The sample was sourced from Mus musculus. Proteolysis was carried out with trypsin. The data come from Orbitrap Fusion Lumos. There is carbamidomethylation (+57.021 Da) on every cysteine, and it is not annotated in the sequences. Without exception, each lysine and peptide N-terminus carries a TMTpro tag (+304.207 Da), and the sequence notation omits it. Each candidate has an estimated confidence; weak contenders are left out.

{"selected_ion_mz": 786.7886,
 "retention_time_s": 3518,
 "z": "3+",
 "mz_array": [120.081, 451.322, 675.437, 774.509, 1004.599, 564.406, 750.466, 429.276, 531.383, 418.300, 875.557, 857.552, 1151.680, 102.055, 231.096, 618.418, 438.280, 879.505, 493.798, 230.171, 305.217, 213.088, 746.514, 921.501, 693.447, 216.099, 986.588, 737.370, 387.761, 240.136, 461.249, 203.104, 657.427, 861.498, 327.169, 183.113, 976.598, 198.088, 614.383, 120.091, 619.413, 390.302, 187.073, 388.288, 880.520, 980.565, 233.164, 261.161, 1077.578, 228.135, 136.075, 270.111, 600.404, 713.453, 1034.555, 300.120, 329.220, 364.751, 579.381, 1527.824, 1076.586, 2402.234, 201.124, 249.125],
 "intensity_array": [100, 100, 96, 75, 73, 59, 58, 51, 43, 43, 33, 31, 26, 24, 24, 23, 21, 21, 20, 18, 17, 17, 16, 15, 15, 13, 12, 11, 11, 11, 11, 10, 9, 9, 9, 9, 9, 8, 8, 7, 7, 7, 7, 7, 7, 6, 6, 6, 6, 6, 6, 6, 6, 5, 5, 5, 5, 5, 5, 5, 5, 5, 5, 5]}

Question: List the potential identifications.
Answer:
1. LISGVTEFLNTEGELK, 99%

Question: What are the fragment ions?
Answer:
mz,ion
102.055,immonium E
120.081,immonium F
183.113,internal-IS-H2O
187.073,internal-EG
198.088,internal-NT-H2O
201.124,internal-IS
203.104,internal-TE-CO
213.088,internal-TE-H2O
216.099,internal-NT
228.135,internal-LN
231.096,internal-TE
233.164,internal-FL-CO
261.161,internal-FL
305.217,whole tag
390.302,a1
418.300,b1
451.322,y1
531.383,b2
564.406,y2
600.404,b3-H2O
618.418,b3
657.427,b4-H2O
675.437,b4
693.447,y3
746.514,a5
750.466,y4
774.509,b5
857.552,b6-H2O
861.498,y5-H2O
875.557,b6
879.505,y5
976.598,a7
980.565,y6
986.588,b7-H2O
1004.599,b7
1076.586,y7-H2O
1077.578,y7-NH3
1151.680,b8

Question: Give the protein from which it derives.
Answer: Thyrotropin-releasing hormone-degrading ectoenzyme (Trhde, Q8K093), residues 1003 to 1018.